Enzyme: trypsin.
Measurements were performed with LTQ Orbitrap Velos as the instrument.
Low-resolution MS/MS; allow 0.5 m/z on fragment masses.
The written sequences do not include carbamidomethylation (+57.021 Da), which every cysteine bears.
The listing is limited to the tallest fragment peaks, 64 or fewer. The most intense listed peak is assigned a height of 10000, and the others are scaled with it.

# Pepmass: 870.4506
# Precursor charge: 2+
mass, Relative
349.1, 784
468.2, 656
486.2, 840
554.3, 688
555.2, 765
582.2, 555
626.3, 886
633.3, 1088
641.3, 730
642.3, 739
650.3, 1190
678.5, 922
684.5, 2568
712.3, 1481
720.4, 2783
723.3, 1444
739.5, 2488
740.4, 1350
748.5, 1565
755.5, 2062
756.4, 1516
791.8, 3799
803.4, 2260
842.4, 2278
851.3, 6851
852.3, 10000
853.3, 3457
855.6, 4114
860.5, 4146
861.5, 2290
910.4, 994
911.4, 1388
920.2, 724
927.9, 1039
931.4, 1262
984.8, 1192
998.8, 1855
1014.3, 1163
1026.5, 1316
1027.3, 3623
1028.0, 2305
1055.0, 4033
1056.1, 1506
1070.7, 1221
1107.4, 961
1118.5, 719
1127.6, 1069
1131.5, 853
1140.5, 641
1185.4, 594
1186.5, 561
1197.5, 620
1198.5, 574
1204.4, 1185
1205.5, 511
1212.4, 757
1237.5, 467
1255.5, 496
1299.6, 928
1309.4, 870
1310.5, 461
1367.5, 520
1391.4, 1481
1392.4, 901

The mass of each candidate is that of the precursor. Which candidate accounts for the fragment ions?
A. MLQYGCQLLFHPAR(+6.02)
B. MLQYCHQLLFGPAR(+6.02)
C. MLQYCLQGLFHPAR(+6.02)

(C)

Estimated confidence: 90%
Fragment matches: 349.1 -> y3, 486.2 -> y4, 633.3 -> y5, 803.4 -> y7, 931.4 -> y8, 1204.4 -> y10, 684.5 -> y11^2, 748.5 -> y12^2, 1107.4 -> b9, 468.2 -> y4-H2O, 678.5 -> b5-H2O, 1237.5 -> b10-NH3, 1205.5 -> y10 13C